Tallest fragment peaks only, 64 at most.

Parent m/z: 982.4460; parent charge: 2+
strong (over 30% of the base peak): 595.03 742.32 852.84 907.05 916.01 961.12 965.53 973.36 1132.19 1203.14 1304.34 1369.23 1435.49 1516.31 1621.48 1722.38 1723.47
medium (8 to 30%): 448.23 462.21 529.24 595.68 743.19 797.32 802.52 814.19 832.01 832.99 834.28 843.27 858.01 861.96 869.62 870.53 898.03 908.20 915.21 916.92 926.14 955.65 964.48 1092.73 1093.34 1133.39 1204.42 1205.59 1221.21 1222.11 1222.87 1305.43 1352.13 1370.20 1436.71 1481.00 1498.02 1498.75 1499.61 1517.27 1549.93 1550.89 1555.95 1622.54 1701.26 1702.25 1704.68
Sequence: IQTADMTAFNEFFGKED (0.99)
Modifications: none | Elemental formula: C87H126N20O30S | Calculated mass: 1962.8669 Da | Matched intensity: 56% | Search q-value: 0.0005 | From protein: Histidine--tRNA ligase (hisS, A0A2T5IKC9) | Protein positions: 424-440 | Taxon: Trichococcus patagoniensis | Residues the ladder does not order: I1-Q2, A4-D5, F9-N10, G14-E16
Labelled peaks: y4 at 448.23, b5 at 529.24, y5 at 595.03, y6 at 742.32, b8-H2O at 814.19, b8 at 832.01, y15++ at 861.96, b16++ at 916.01, precursor-H2O++ at 973.36, b10 at 1093.34, y9 at 1132.19, y10 at 1203.14, b11-H2O at 1204.42, b11-H2O isotope at 1205.59, y11 at 1304.34, y11 isotope at 1305.43, b12 at 1369.23, b12 isotope at 1370.20, y12 at 1435.49, b13 at 1516.31, b13 isotope at 1517.27, y14 at 1621.48, y14 isotope at 1622.54, y15 at 1722.38, y15 isotope at 1723.47

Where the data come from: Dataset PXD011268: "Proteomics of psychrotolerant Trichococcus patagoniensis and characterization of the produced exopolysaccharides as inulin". Derived from Trichococcus patagoniensis. Proteolysis was carried out with trypsin. The peptide ions were fragmented by CID; the mass spectrometer was LTQ Orbitrap. The fragment scans are low resolution (about ±0.5 m/z).